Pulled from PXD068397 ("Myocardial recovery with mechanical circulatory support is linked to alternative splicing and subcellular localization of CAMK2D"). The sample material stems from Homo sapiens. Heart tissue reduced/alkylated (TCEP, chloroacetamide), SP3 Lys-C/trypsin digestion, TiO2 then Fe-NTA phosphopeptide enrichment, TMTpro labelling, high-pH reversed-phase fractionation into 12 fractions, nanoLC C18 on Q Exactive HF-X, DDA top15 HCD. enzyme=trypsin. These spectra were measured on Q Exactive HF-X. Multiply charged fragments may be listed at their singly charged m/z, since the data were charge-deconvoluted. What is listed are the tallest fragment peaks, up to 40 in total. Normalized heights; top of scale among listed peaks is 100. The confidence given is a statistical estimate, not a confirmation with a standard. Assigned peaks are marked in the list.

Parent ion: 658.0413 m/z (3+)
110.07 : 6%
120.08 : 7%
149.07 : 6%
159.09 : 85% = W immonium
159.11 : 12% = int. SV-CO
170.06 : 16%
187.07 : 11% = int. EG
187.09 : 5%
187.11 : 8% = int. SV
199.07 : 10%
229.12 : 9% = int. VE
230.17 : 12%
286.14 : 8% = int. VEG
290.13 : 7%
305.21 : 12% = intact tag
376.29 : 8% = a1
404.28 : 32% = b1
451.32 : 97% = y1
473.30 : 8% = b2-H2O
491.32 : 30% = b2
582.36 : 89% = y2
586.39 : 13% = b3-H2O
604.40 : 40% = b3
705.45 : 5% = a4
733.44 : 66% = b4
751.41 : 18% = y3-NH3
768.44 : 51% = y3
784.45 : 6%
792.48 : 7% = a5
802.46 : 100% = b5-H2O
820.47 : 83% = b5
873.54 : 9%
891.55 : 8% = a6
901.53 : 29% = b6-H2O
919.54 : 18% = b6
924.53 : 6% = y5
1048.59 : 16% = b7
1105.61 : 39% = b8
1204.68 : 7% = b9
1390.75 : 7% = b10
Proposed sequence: (+304.21)-VSLESVEGVWMK(+304.21)
Assignment confidence: confident, 99%
PTMs: a TMTpro tag on the N-terminus and a TMTpro tag on K12 | Error: +1.2 ppm | Intensity explained: 92% | Protein: Titin (TTN, Q8WZ42) | Protein positions: 2379-2390 | Protein's organism: Homo sapiens | Residues whose order the peaks leave open: none